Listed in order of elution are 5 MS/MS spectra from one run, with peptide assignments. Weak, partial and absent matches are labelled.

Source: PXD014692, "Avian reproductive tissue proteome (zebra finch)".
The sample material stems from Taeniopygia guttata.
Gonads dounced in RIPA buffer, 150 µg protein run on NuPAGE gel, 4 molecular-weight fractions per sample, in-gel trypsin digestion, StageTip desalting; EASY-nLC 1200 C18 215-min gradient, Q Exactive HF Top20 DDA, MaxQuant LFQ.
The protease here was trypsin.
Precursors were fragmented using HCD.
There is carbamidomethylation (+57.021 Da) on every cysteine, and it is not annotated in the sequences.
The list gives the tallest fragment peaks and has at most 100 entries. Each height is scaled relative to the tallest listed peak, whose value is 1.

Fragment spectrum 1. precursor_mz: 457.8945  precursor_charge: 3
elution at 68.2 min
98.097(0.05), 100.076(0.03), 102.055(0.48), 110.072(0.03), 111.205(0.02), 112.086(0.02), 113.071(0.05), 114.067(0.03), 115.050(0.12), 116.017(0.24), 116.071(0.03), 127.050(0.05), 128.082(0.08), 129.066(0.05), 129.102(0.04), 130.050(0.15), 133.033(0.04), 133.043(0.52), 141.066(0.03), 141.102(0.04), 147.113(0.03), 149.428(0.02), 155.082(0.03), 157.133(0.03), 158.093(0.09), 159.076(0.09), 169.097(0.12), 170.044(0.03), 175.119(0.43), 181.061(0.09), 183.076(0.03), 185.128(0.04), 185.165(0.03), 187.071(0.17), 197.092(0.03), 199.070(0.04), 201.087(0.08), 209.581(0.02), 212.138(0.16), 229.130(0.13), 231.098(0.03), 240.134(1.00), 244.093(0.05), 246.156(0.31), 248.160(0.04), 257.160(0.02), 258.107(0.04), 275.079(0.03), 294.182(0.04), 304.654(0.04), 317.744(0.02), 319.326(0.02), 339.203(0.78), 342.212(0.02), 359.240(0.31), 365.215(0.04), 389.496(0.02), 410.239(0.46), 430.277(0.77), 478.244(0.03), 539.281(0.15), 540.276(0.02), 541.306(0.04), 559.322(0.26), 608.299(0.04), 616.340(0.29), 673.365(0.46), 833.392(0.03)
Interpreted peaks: 240.134 is b2, 339.203 is b3, 430.277 is y4, 133.043 is imm. C(cam), 102.055 is imm. E, 410.239 is b4, 673.365 is y7, 175.119 is y1, 246.156 is y2, 359.240 is y3, 616.340 is y6, 559.322 is y5, 187.071 is GE internal, 212.138 is a2, 539.281 is b5, 229.130 is y2-NH3, 115.050 is GG internal, 159.076 is GE-CO internal, 158.093 is y1-NH3, 201.087 is AE internal, 244.093 is GGE internal, 98.097 is a1, 258.107 is GEA internal, 185.128 is AL internal, 541.306 is y5-H2O, 833.392 is y8, 157.133 is AL-CO internal, 183.076 is AE-H2O internal, 275.079 is CGG internal, 342.212 is y3-NH3, 112.086 is imm. R-NH3
Top hit: [Delta:H(2)C(2)]-VNVAECGGEALAR
ID confidence: 90%
Modifications: an acetaldehyde adduct on the N-terminus

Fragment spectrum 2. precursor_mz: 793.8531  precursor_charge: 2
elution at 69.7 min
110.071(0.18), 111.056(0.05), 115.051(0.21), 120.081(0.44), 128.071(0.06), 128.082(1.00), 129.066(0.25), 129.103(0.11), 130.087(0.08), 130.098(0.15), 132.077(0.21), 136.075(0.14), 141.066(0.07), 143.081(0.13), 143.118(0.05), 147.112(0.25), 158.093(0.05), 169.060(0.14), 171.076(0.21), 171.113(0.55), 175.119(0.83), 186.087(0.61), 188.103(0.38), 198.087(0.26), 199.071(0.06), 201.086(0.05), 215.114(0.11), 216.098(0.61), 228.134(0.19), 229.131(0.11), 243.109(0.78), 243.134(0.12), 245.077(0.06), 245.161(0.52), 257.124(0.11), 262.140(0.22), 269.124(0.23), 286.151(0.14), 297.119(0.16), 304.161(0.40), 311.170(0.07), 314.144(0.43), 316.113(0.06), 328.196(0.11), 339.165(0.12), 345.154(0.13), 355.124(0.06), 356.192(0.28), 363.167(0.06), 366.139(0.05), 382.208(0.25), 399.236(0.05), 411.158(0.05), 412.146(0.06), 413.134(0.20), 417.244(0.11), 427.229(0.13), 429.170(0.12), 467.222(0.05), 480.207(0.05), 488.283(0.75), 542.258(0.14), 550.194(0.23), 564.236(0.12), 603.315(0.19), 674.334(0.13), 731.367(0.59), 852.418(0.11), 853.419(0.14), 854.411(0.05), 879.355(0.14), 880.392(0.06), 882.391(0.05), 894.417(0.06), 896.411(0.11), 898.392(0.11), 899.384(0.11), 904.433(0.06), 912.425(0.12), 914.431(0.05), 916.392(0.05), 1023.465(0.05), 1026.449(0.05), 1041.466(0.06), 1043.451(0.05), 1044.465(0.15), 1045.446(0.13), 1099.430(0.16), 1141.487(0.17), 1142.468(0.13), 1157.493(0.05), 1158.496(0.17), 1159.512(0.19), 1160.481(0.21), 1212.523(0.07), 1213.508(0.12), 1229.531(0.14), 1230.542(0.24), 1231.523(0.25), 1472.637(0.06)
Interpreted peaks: 175.119 is y1, 243.109 is GGQ internal, 488.283 is y4, 731.367 is y7, 171.113 is b2, 314.144 is GGQA internal, 304.161 is y2, 356.192 is b4, 1231.523 is y11, 1160.481 is y10, 228.134 is b3, 603.315 is y5, 1099.430 is b11, 286.151 is y2-H2O, 542.258 is b6, 136.075 is imm. Y, 1045.446 is y9, 427.229 is b5, 1142.468 is y10-H2O, 1213.508 is y11-H2O, 339.165 is b4-NH3, 417.244 is y3, 328.196 is a4, 257.124 is GQA internal, 158.093 is y1-NH3, 143.118 is a2, 399.236 is y3-H2O
Top hit: IGGQADEYGADALER + a sodium ion in place of a proton (+21.982 Da) (site open)
ID confidence: 90%

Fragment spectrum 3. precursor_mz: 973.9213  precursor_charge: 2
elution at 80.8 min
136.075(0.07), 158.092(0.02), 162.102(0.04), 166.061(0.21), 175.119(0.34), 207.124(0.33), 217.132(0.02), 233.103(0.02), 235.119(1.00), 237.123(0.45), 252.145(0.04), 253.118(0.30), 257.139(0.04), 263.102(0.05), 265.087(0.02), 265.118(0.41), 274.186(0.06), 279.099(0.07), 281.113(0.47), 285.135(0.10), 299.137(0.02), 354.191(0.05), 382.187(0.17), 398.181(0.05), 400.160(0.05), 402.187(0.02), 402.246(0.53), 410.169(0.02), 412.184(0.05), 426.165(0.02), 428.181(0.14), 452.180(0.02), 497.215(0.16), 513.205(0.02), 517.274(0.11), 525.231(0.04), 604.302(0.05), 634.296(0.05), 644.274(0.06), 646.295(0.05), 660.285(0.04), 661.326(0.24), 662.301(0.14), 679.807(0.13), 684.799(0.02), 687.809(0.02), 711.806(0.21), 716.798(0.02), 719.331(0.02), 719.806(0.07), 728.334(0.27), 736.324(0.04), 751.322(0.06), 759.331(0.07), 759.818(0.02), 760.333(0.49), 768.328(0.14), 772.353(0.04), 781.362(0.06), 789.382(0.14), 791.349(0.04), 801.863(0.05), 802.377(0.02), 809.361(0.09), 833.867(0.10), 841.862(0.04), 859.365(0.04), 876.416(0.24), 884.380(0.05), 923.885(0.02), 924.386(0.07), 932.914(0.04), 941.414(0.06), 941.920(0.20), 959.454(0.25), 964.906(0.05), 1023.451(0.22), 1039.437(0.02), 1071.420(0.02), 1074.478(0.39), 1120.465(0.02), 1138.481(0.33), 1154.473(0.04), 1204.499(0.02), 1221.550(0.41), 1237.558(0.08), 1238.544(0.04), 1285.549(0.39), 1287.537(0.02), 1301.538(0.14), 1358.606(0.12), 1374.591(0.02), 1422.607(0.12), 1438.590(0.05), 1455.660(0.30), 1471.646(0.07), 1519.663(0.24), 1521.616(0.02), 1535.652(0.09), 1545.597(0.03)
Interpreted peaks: none made
Top hit: no confident match

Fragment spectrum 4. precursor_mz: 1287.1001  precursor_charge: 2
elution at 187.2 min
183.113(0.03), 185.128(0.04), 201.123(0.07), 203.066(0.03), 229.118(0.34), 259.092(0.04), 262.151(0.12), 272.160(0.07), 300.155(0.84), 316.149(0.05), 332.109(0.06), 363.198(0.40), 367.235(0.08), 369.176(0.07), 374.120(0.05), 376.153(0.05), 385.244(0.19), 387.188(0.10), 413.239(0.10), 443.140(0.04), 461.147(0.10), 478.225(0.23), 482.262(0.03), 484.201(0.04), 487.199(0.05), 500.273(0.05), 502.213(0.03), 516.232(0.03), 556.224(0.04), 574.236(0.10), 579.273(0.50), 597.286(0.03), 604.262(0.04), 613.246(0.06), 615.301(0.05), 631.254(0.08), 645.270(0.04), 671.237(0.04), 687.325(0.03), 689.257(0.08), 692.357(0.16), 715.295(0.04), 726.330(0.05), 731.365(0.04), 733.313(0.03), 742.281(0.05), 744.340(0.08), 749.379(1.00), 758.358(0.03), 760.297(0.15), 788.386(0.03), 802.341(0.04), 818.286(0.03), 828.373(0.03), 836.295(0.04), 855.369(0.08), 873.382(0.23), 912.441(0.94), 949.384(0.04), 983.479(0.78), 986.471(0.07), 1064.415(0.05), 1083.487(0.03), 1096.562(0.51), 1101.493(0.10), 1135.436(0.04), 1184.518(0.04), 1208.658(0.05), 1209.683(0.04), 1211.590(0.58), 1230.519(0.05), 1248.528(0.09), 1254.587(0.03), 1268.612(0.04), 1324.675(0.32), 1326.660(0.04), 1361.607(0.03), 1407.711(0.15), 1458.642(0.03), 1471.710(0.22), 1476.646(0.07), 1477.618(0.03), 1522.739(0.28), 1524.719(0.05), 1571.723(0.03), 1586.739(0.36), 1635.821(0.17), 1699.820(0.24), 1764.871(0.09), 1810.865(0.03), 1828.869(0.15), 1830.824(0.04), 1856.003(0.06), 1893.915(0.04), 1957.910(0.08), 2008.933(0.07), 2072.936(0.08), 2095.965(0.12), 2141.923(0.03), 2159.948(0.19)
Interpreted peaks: 749.379 is y7, 912.441 is y8, 300.155 is b3, 983.479 is y9, 1211.590 is y11, 1096.562 is y10, 579.273 is y5, 363.198 is y3, 1586.739 is y14, 229.118 is b2, 1324.675 is y12, 1522.739 is y14-CH4SO, 1699.820 is y15, 478.225 is y4, 873.382 is b8, 1471.710 is y13, 2159.948 is y19, 385.244 is a4, 1635.821 is y15-CH4SO, 692.357 is y6, 1407.711 is y13-CH4SO, 1828.869 is y16, 262.151 is y2, 2095.965 is y19-CH4SO, 413.239 is b4, 387.188 is DAIS internal, 1101.493 is b10, 1764.871 is y16-CH4SO, 1248.528 is b11, 855.369 is b8-H2O, 2072.936 is y18, 744.340 is b7, 1957.910 is y17, 201.123 is a2, 272.160 is a3, 986.471 is b9, 1476.646 is b13, 2008.933 is y18-CH4SO, 332.109 is SDE internal, 500.273 is b5, 615.301 is b6, 374.120 is DEE internal, 376.153 is LDM[Oxidation] internal, 1230.519 is b11-H2O, 316.149 is ISD internal, 726.330 is b7-H2O, 1893.915 is y17-CH4SO, 259.092 is EE internal, 731.365 is y7-H2O, 185.128 is AI internal, 1810.865 is y16-H2O, 1458.642 is b13-H2O, 597.286 is b6-H2O, 482.262 is b5-H2O, 1083.487 is b10-H2O, 203.066 is SD internal, 1361.607 is b12, 1571.723 is b14-H2O
Top hit: LDAISDEELDM[Oxidation]LDLAYGLTDTSR with an M+1 precursor
ID confidence: 99%
Modifications: oxidation on M11
Organism: Taeniopygia guttata

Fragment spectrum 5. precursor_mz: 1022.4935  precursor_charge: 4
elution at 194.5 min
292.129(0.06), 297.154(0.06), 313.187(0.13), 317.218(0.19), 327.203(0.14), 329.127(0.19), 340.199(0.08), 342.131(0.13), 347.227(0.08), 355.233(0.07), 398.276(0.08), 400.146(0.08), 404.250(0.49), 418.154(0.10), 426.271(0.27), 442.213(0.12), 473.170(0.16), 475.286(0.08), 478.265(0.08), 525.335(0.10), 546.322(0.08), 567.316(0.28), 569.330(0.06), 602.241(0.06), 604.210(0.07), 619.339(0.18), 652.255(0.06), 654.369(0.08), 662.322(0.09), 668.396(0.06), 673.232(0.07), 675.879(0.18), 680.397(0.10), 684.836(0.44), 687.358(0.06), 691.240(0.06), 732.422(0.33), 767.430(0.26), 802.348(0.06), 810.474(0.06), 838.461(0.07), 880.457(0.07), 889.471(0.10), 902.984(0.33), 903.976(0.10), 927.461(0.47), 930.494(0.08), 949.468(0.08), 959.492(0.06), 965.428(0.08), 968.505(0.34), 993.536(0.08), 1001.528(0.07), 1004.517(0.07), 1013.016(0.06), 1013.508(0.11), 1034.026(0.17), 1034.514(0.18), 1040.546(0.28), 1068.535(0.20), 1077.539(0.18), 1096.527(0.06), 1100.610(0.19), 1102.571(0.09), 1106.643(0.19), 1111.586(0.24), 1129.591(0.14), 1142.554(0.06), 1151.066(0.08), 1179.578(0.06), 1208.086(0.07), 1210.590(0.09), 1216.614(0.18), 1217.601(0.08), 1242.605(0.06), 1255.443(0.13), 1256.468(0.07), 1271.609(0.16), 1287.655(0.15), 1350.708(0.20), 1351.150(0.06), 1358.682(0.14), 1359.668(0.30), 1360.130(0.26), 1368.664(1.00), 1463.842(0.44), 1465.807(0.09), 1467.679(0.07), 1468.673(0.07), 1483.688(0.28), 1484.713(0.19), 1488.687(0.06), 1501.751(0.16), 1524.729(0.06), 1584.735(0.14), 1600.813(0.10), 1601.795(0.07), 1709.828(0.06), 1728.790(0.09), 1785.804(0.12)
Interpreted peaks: 1368.664 is y12, 404.250 is y4, 927.461 is y8, 1463.842 is b14, 684.836 is y12²⁺, 968.505 is b18²⁺, 732.422 is b14²⁺, 902.984 is b17²⁺, 567.316 is y5, 1040.546 is y9, 1483.688 is y13, 767.430 is y7, 1111.586 is y10, 1068.535 is b20-H2O²⁺, 329.127 is PCA internal, 317.218 is y3, 1100.610 is b11, 1077.539 is b20²⁺, 619.339 is b12²⁺, 675.879 is b13²⁺, 1034.026 is b19²⁺, 473.170 is PDQ[Deamidated]M internal, 1271.609 is y11, 1584.735 is y14, 342.131 is PDQ[Deamidated] internal, 1785.804 is y17, 442.213 is PCAL internal, 680.397 is y6, 1728.790 is y16, 340.199 is b4-H2O, 930.494 is b9, 1151.066 is b21²⁺, 1208.086 is b23²⁺, 838.461 is b16²⁺, 604.210 is PDQ[Deamidated]MM internal, 1001.528 is b10, 691.240 is PDQ[Deamidated]MMS internal, 602.241 is PCALC internal, 1142.554 is b21-NH3²⁺, 959.492 is b18-H2O²⁺, 292.129 is QY internal, 1351.150 is b26-NH3²⁺, 1242.605 is b24-H2O²⁺, 1179.578 is b22²⁺, 297.154 is PAQ internal
Top hit: ATGKPAQYIAVHIIPDQ[Deamidated]MMSFGGSTDPCALCSLYSIGK with an M+1 precursor
ID confidence: 90%
Modifications: deamidation on Q17